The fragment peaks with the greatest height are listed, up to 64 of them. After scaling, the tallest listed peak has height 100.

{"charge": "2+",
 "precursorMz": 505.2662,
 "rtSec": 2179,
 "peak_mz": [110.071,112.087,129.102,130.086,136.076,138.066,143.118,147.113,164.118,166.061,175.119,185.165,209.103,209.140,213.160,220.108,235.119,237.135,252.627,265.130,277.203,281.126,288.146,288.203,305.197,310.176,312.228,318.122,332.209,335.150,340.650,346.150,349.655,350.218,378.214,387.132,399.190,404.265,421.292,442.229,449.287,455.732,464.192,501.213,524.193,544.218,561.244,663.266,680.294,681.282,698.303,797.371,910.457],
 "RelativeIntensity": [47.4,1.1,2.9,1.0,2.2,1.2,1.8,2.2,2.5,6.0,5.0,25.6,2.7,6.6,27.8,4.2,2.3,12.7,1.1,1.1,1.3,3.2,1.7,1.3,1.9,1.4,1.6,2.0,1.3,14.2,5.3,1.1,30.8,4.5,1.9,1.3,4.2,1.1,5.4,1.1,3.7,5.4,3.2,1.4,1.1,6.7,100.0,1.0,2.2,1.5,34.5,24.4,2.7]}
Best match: VLVHPEC(cam)R
Conf.: 99%
Mass error: +0.4 ppm
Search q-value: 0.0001
Observed mass: 1008.518 Da
Peak assignments:
y4	561.244
Imm-H	110.071
y5	698.303
y5++	349.655
b2	213.160
a2	185.165
y6	797.371
y2	335.150
VH internal	237.135
y4-NH3	544.218
VH-CO internal	209.140
a4	421.292
y7++	455.732
y5-H2O++	340.650
y1	175.119
LVH internal	350.218
y6++	399.190
b4	449.287
y3	464.192
y4++	281.126
y7	910.457
HP internal	235.119
y5-H2O	680.294
y2-NH3	318.122
b3	312.228
y5-NH3	681.282
PEC(cam) internal	387.132
HPEC(cam) internal	524.193
Imm-R-NH3	112.087

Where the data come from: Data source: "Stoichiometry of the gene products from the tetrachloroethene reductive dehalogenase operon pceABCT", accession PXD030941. Sample: Dehalobacter restrictus. The digestion used trypsin. Instrument and fragmentation method: Orbitrap Exploris 480, HCD.